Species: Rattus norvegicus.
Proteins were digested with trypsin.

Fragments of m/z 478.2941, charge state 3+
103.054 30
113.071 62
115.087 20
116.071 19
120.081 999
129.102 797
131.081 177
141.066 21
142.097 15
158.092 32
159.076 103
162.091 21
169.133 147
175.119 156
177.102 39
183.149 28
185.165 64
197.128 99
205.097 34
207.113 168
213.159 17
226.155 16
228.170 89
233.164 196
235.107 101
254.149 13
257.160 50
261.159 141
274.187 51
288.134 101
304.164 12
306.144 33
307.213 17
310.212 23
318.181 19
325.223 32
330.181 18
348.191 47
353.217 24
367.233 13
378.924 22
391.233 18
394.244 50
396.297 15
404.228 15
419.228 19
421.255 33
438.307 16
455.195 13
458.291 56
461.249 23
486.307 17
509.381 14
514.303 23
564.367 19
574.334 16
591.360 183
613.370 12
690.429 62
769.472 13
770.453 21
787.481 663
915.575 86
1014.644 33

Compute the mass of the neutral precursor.
Mass (neutral) 1431.860 Da, computed as (m/z − 1.00728) × 3.

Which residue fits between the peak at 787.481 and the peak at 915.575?
For a gap of 128.094, the match is lysine (K), with residue mass 128.095.

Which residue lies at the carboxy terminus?
R, arginine.

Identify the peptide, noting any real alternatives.
ASFLVKPVLGFVR, near certain

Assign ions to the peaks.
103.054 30 unknown
113.071 62 unknown
115.087 20 unknown
116.071 19 unknown
120.081 999 imm F
129.102 797 unknown
131.081 177 a2
141.066 21 b2-H2O
142.097 15 unknown
158.092 32 y1-NH3
159.076 103 b2
162.091 21 unknown
169.133 147 internal PV-CO
175.119 156 y1
177.102 39 internal GF-CO
183.149 28 unknown
185.165 64 internal LV-CO
197.128 99 internal PV
205.097 34 internal GF
207.113 168 internal SF-CO
213.159 17 internal LV
226.155 16 internal KP
228.170 89 internal VK
233.164 196 internal FL-CO
235.107 101 internal SF
254.149 13 unknown
257.160 50 y2-NH3
261.159 141 internal FL
274.187 51 y2
288.134 101 b3-H2O
304.164 12 internal GFV
306.144 33 b3
307.213 17 unknown
310.212 23 internal PVL
318.181 19 internal LGF
325.223 32 internal VKP
330.181 18 internal SFL-H2O
348.191 47 internal SFL
353.217 24 unknown
367.233 13 internal PVLG
378.924 22 unknown
391.233 18 a4
394.244 50 y7(2+)
396.297 15 unknown
404.228 15 y3-NH3
419.228 19 b4
421.255 33 y3
438.307 16 internal LVKP
455.195 13 unknown
458.291 56 y8(2+)
461.249 23 y4-NH3
486.307 17 unknown
509.381 14 unknown
514.303 23 internal PVLGF
564.367 19 y10(2+)
574.334 16 y5-NH3
591.360 183 y5
613.370 12 internal PVLGFV
690.429 62 y6
769.472 13 unknown
770.453 21 y7-NH3
787.481 663 y7
915.575 86 y8
1014.644 33 y9